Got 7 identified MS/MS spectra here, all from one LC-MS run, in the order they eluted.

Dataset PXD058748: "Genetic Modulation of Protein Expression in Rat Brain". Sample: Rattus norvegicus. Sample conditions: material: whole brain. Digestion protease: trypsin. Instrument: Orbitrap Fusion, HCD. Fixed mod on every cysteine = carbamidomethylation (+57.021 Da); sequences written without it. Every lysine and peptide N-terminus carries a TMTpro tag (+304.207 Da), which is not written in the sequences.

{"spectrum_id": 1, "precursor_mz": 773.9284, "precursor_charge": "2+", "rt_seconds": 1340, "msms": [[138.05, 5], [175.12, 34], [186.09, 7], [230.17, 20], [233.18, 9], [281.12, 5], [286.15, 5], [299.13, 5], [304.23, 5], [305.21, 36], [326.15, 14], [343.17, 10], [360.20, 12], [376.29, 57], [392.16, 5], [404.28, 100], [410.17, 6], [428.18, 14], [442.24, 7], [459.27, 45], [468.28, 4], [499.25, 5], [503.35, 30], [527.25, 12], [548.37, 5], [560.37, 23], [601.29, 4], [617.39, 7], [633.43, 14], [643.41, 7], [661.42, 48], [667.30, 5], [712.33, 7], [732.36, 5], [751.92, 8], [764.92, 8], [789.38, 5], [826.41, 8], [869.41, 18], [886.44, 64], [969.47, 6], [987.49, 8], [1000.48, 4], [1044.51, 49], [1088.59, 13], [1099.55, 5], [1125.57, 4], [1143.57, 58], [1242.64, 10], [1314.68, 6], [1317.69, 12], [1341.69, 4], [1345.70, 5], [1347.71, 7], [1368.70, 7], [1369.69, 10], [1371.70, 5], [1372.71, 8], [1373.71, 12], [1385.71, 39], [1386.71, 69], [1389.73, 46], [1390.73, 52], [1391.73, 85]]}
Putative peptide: VVGTPGGSEVGQR
Estimated probability: 99%
Lower-ranked matches: none
Intensity explained: 58% | Bonds covered: 9 of 12 | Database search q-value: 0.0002 | Order not fixed by the main ion series: G7-E9, G11-Q12
Marked peaks: 175.12 y1 | 360.20 y3 | 459.27 y4 | 732.36 y7 | 789.38 y8 | 886.44 y9 | 987.49 y10 | 1044.51 y11 | 1143.57 y12 | 404.28 b1 | 503.35 b2 | 560.37 b3 | 661.42 b4 | 1088.59 b9 | 286.15 y2-NH3 | 343.17 y3-NH3 | 442.24 y4-NH3 | 869.41 y9-NH3 | 969.47 y10-H2O | 1125.57 y12-H2O | 643.41 b4-H2O | 376.29 a1 | 633.43 a4 | 764.92 p-H2O 2+ | 186.09 int GQ | 299.13 int PGGS | 428.18 int PGGSE | 527.25 int PGGSEV | 305.21 cleaved tag

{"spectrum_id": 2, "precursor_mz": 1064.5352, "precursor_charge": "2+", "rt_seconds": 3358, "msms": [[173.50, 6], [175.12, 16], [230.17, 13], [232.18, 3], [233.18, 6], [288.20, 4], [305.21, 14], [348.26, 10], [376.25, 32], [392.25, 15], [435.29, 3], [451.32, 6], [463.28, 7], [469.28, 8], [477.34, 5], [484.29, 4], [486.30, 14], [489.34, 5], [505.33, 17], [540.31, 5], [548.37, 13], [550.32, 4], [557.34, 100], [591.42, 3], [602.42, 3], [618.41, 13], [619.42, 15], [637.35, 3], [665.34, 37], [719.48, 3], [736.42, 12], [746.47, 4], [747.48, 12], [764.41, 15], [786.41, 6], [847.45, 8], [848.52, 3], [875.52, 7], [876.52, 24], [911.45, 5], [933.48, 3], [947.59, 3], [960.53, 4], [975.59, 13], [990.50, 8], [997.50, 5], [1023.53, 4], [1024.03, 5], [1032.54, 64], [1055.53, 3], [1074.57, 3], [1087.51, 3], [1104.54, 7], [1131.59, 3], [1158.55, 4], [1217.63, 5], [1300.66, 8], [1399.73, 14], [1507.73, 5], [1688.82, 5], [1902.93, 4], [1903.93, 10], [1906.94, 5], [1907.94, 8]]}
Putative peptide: ASSDVM(+15.99)LNGFGGDAPTLR
Estimated probability: 99%
Lower-ranked matches: none
Intensity explained: 64% | Bonds covered: 14 of 17 | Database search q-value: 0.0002 | Order not fixed by the main ion series: G11-D13, P15-T16
Marked peaks: 175.12 y1 | 288.20 y2 | 486.30 y4 | 557.34 y5 | 786.41 y8 | 933.48 y9 | 990.50 y10 | 1104.54 y11 | 1217.63 y12 | 376.25 b1 | 463.28 b2 | 550.32 b3 | 665.34 b4 | 764.41 b5 | 911.45 b6 | 469.28 y4-NH3 | 540.31 y5-NH3 | 1087.51 y11-NH3 | 1300.66 y13-CH4SO | 1399.73 y14-CH4SO | 1688.82 y17-CH4SO | 847.45 b6-CH4SO | 960.53 b7-CH4SO | 1074.57 b8-CH4SO | 1131.59 b9-CH4SO | 1507.73 b13-CH4SO | 348.26 a1 | 435.29 a2 | 637.35 a4 | 736.42 a5 | 1032.54 p-CH4SO 2+ | 1055.53 p-H2O 2+ | 305.21 cleaved tag

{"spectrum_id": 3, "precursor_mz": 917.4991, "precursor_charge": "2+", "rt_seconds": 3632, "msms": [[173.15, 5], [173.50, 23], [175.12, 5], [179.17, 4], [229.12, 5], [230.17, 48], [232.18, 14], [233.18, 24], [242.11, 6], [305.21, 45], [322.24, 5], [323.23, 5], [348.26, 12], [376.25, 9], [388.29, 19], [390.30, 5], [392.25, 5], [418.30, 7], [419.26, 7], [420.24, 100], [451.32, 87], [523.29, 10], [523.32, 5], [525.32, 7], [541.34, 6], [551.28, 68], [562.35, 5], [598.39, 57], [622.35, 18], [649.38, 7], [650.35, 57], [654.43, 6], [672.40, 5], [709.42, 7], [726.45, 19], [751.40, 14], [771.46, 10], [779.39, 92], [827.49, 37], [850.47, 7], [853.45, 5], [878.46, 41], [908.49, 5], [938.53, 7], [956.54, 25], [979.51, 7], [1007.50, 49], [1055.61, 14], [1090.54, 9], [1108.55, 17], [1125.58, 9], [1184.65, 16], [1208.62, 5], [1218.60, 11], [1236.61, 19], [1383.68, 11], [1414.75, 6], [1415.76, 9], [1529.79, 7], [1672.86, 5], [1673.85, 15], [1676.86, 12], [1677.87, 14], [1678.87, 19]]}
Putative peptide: DMVEVETQFK
Estimated probability: 99%
Lower-ranked matches: none
Intensity explained: 73% | Bonds covered: 9 of 9 | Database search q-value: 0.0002 | Order not fixed by the main ion series: none
Marked peaks: 451.32 y1 | 598.39 y2 | 726.45 y3 | 827.49 y4 | 956.54 y5 | 1055.61 y6 | 1184.65 y7 | 1414.75 y9 | 420.24 b1 | 551.28 b2 | 650.35 b3 | 779.39 b4 | 878.46 b5 | 1007.50 b6 | 1108.55 b7 | 1236.61 b8 | 1383.68 b9 | 709.42 y3-NH3 | 938.53 y5-H2O | 1090.54 b7-H2O | 1218.60 b8-H2O | 392.25 a1 | 523.29 a2 | 622.35 a3 | 751.40 a4 | 850.47 a5 | 979.51 a6 | 1208.62 a8 | 908.49 p-H2O 2+ | 229.12 int VE | 305.21 cleaved tag | 1415.76 y9 13C

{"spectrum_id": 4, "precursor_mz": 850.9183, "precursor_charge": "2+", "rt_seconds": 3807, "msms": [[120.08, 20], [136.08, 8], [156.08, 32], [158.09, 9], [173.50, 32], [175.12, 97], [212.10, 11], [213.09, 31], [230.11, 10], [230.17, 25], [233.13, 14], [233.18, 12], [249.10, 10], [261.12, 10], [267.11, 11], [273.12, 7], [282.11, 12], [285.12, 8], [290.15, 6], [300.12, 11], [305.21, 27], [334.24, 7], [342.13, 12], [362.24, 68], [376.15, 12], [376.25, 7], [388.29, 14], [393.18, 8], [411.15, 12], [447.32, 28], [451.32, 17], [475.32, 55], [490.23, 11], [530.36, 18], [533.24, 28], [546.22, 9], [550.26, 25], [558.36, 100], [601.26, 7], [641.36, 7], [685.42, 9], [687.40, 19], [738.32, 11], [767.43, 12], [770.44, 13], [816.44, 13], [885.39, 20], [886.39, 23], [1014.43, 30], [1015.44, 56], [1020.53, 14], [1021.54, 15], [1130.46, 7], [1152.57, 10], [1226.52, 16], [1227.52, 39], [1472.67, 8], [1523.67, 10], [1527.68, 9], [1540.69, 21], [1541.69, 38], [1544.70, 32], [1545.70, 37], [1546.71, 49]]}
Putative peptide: GLPDEFGMPYDR
Estimated probability: 99%
Lower-ranked matches: none
Intensity explained: 41% | Bonds covered: 9 of 11 | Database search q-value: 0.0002 | Order not fixed by the main ion series: P3-D4, P9-Y10
Marked peaks: 175.12 y1 | 290.15 y2 | 550.26 y4 | 738.32 y6 | 885.39 y7 | 1014.43 y8 | 1226.52 y10 | 362.24 b1 | 475.32 b2 | 687.40 b4 | 816.44 b5 | 1020.53 b7 | 158.09 y1-NH3 | 273.12 y2-NH3 | 533.24 y4-NH3 | 334.24 a1 | 447.32 a2 | 342.13 int PDE | 376.15 int PYD | 546.22 int PDEFG | 120.08 imm F | 136.08 imm Y | 305.21 cleaved tag | 1021.54 b7 13C

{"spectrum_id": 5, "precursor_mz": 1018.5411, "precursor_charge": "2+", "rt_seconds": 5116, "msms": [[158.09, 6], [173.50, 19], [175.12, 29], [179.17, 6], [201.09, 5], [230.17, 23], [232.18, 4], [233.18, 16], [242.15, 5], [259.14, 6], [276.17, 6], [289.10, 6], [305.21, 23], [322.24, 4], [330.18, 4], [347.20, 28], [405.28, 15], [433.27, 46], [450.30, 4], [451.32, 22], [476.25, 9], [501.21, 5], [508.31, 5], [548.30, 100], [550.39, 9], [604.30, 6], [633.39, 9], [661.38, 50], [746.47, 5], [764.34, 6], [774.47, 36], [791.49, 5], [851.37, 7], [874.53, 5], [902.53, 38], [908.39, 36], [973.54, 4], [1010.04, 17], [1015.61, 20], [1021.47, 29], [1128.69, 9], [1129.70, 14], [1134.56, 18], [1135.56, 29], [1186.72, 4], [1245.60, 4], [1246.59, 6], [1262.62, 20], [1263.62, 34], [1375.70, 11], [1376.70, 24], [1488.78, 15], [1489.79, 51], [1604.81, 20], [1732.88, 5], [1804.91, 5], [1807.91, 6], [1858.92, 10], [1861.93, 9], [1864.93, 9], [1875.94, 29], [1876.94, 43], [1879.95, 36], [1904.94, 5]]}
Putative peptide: QDLLQLLGSCQEATR
Estimated probability: 99%
Lower-ranked matches: none
Intensity explained: 58% | Bonds covered: 14 of 14 | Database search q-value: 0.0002 | Order not fixed by the main ion series: none
Marked peaks: 175.12 y1 | 276.17 y2 | 347.20 y3 | 476.25 y4 | 604.30 y5 | 764.34 y6 | 851.37 y7 | 908.39 y8 | 1021.47 y9 | 1134.56 y10 | 1262.62 y11 | 1375.70 y12 | 1488.78 y13 | 433.27 b1 | 548.30 b2 | 661.38 b3 | 774.47 b4 | 902.53 b5 | 1015.61 b6 | 1128.69 b7 | 158.09 y1-NH3 | 259.14 y2-NH3 | 330.18 y3-NH3 | 1245.60 y11-NH3 | 405.28 a1 | 633.39 a3 | 746.47 a4 | 874.53 a5 | 1010.04 p-NH3 2+ | 201.09 int EA | 242.15 int LQ | 289.10 int CQ | 305.21 cleaved tag | 1246.59 y11-NH3 13C

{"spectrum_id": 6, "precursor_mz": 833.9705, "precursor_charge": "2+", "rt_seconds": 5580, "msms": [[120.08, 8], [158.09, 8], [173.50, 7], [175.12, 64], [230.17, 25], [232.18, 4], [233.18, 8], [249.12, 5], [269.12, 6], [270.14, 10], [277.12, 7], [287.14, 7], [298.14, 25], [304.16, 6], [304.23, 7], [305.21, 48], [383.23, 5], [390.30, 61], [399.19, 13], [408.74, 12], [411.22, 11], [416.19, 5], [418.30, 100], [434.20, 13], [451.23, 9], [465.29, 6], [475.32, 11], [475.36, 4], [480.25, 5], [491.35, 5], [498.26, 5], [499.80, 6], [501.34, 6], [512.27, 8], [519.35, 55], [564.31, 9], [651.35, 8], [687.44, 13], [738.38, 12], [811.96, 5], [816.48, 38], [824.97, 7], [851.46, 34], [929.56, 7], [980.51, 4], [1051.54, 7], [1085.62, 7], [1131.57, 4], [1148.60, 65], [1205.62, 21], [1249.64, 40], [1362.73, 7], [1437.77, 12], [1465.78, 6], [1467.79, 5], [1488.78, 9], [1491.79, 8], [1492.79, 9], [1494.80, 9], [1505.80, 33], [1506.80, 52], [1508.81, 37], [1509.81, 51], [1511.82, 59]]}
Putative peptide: ITPAEISSLFER
Estimated probability: 99%
Lower-ranked matches: none
Intensity explained: 62% | Bonds covered: 11 of 11 | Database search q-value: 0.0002 | Order not fixed by the main ion series: none
Marked peaks: 175.12 y1 | 304.16 y2 | 451.23 y3 | 564.31 y4 | 651.35 y5 | 738.38 y6 | 851.46 y7 | 980.51 y8 | 1051.54 y9 | 1148.60 y10 | 1249.64 y11 | 418.30 b1 | 519.35 b2 | 687.44 b4 | 816.48 b5 | 929.56 b6 | 158.09 y1-NH3 | 287.14 y2-NH3 | 434.20 y3-NH3 | 1131.57 y10-NH3 | 501.34 b2-H2O | 1085.62 b8-H2O | 390.30 a1 | 491.35 a2 | 824.97 p-H2O 2+ | 249.12 int FE-CO | 270.14 int TPA | 277.12 int FE | 298.14 int PAE | 399.19 int TPAE | 411.22 int PAEI | 498.26 int PAEIS | 120.08 imm F | 305.21 cleaved tag

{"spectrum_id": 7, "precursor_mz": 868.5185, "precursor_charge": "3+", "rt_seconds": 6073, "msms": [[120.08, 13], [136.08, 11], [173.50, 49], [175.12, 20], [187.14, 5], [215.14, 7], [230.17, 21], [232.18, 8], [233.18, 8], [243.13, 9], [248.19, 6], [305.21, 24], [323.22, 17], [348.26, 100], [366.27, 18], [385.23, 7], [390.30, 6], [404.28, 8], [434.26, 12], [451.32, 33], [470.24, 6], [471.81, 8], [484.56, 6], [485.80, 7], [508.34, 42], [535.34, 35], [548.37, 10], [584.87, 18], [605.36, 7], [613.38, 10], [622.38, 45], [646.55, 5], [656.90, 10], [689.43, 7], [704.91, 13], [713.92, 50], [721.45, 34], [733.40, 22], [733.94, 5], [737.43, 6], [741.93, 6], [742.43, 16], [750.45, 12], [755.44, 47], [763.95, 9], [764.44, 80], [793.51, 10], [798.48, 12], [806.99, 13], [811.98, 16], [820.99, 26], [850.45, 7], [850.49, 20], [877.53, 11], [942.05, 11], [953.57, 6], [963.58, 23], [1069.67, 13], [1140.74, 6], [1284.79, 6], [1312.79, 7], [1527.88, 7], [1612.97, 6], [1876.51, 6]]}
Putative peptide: DRLPLAVVGSNTIIEVNGK
Estimated probability: 99%
Lower-ranked matches: none
Intensity explained: 58% | Bonds covered: 14 of 18 | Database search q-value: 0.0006 | Order not fixed by the main ion series: D1-L3, P4-A6
Marked peaks: 451.32 y1 | 508.34 y2 | 622.38 y3 | 721.45 y4 | 850.49 y5 | 963.58 y6 | 689.43 b3 | 485.80 b6 2+ | 1069.67 b7 | 535.34 b7 2+ | 584.87 b8 2+ | 613.38 b9 2+ | 1312.79 b10 | 656.90 b10 2+ | 713.92 b11 2+ | 1527.88 b12 | 764.44 b12 2+ | 820.99 b13 2+ | 877.53 b14 2+ | 942.05 b15 2+ | 605.36 y3-NH3 | 385.23 b4-NH3 2+ | 953.57 b6-NH3 | 704.91 b11-H2O 2+ | 755.44 b12-H2O 2+ | 811.98 b13-H2O 2+ | 1284.79 a10 | 187.14 int TI-CO | 215.14 int TI | 243.13 int IE | 305.21 cleaved tag